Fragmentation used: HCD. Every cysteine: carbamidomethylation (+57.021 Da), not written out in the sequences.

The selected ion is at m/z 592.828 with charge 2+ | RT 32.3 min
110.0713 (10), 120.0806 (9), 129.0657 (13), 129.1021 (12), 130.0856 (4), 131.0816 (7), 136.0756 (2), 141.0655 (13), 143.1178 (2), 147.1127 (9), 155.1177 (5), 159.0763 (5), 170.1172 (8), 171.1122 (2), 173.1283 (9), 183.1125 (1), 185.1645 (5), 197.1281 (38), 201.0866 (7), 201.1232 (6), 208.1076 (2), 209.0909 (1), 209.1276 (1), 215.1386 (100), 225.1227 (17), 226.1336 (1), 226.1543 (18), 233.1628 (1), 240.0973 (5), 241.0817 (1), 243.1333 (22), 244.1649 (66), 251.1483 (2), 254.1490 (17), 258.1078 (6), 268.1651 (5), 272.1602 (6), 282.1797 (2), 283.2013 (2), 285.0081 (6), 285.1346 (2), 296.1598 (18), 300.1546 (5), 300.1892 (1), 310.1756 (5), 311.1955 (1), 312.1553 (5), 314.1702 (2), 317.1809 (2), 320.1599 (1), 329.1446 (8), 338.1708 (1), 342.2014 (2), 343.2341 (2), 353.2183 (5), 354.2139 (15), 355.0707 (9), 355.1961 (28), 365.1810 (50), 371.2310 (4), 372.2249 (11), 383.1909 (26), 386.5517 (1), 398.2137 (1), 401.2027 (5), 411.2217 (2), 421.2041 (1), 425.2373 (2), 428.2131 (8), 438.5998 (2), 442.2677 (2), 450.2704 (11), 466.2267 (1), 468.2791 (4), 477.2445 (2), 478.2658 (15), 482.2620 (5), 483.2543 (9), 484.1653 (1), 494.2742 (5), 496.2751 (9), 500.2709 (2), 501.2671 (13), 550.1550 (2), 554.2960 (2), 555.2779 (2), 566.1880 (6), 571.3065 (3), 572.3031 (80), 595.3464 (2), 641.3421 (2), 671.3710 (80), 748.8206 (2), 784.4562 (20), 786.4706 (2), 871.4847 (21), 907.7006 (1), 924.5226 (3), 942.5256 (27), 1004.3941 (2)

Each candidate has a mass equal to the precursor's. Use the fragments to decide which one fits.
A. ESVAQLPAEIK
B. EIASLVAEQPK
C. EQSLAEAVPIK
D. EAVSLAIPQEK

Option B, EIASLVAEQPK. b and y ion matches: 1 for A, 12 for B, 2 for C and 6 for D.

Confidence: 99%
Fragment annotation: y1-H2O at 129.1021 | y1-NH3 at 130.0856 | internal AS-CO at 131.0816 | internal AS-H2O at 141.0655 | internal VA-CO at 143.1178 | y1 at 147.1127 | internal AS at 159.0763 | internal VA at 171.1122 | internal SL-CO at 173.1283 | internal SL-H2O at 183.1125 | internal AE at 201.0866 | internal SL at 201.1232 | a2 at 215.1386 | b2-H2O at 225.1227 | y2-H2O at 226.1543 | internal EQ-H2O at 240.0973 | b2 at 243.1333 | y2 at 244.1649 | internal IAS-H2O at 254.1490 | internal EQ at 258.1078 | internal IAS at 272.1602 | internal SLV-H2O at 282.1797 | b3-H2O at 296.1598 | internal VAE at 300.1546 | internal SLV at 300.1892 | b3 at 314.1702 | internal AEQ at 329.1446 | y3-H2O at 354.2139 | y3-NH3 at 355.1961 | internal ASLV at 371.2310 | y3 at 372.2249 | b4-H2O at 383.1909 | b4 at 401.2027 | internal VAEQ at 428.2131 | y4-H2O at 483.2543 | b5-H2O at 496.2751 | y4 at 501.2671 | y5-H2O at 554.2960 | y5-NH3 at 555.2779 | y5 at 572.3031 | b6-H2O at 595.3464 | y6 at 671.3710 | y7 at 784.4562 | y8 at 871.4847 | y9-H2O at 924.5226 | y9 at 942.5256